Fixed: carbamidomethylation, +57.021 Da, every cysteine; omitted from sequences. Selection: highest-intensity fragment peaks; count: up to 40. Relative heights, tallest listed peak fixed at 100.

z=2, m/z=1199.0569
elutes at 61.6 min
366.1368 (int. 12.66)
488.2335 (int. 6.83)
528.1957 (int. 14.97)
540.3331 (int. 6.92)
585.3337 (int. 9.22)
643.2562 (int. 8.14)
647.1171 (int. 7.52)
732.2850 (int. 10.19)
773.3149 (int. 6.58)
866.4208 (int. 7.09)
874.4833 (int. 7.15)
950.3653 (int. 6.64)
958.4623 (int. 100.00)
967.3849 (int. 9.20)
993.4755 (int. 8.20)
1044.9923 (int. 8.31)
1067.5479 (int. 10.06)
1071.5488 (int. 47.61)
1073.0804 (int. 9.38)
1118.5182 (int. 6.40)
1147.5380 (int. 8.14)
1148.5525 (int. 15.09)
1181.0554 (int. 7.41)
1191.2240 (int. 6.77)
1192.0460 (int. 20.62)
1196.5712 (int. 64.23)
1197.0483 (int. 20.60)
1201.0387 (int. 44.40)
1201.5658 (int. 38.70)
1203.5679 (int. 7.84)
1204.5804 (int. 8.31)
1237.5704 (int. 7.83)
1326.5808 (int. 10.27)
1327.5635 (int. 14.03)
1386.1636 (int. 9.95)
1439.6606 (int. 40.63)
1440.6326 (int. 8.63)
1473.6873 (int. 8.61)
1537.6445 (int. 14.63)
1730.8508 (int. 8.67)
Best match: FLQM(ox)SDDNPYVIPEMDPTLR, probability 0.60
Annotated peaks:
mz,ion
950.3653,b(8)-NH3
958.4623,y(8)
967.3849,b(8)
1071.5488,y(9)
1326.5808,b(11)
1439.6606,b(12)

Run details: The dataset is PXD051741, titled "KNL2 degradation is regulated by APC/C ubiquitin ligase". Taxonomy: Arabidopsis thaliana. Experimental condition: extract: IgG bead affinity purification, in-gel tryptic digest. Enzyme used for proteolysis: trypsin. Run on maXis.